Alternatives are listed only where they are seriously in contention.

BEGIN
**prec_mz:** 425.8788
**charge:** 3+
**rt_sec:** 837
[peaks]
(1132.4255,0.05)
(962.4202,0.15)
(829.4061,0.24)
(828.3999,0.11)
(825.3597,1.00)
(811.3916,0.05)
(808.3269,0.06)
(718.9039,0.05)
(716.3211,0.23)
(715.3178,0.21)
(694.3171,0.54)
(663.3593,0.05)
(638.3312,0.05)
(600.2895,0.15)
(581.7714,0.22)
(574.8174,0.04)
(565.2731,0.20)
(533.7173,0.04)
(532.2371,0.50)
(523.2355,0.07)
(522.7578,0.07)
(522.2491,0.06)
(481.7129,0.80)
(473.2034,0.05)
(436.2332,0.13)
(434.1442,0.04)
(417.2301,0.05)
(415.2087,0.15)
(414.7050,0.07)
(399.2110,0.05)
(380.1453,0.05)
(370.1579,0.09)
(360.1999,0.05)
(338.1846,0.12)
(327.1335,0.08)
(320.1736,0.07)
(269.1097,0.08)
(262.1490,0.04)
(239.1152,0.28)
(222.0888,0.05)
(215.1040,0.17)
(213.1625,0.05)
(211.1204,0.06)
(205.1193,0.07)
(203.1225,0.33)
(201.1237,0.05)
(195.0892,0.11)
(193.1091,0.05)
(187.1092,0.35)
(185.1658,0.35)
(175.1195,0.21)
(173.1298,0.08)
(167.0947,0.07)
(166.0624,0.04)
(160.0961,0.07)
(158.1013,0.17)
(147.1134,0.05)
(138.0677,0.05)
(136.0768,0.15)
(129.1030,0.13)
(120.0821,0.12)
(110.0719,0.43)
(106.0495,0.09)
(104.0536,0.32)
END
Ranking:
1) IVTHMEEFNR (secure, 99%)
Mods: none | Theoretical neutral mass: 1274.6078 Da | Error: +5.3 ppm | Bonds covered: 8 of 9 | Source protein: DNA repair protein RadA (DEACI_0693, A0A8S0WLK2) | Protein's organism: Acididesulfobacillus acetoxydans | Observed mass: 1274.615 Da | Order not shown by the fragments: F8-N9
Peak assignments:
y1 175.1195
y3 436.2332
y4 565.2731
y5 694.3171
y6 825.3597
y7 962.4202
y7^2 481.7129
y8^2 532.2371
y9^2 581.7714
b2 213.1625
y6-NH3 808.3269
y7-NH3^2 473.2034
y8-H2O^2 523.2355
a2 185.1658
VT-CO internal 173.1298
VT internal 201.1237
TH-CO internal 211.1204
TH internal 239.1152
HM internal 269.1097
VTH-H2O internal 320.1736
VTH internal 338.1846
THM internal 370.1579
imm(M) 104.0536
imm(H) 110.0719
imm(F) 120.0821
Probable second peptide in the scan: MVDVLDSNHSR [z=3] - y3 399.2110, y5 600.2895, y6 715.3178, y7 828.3999

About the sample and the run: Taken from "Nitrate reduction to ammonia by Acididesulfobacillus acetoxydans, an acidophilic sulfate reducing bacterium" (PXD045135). Source species: Acididesulfobacillus acetoxydans. Conditions of this sample: strain: DSM 29876; material: cells; medium: anoxic basal medium with glycerol and yeast extract; time: mid-exponential phase; treatment: nitrate as electron acceptor (20 mM nitrate). Cleaved with trypsin. For these measurements the instrument was Orbitrap Exploris 480 and fragmentation was done by HCD.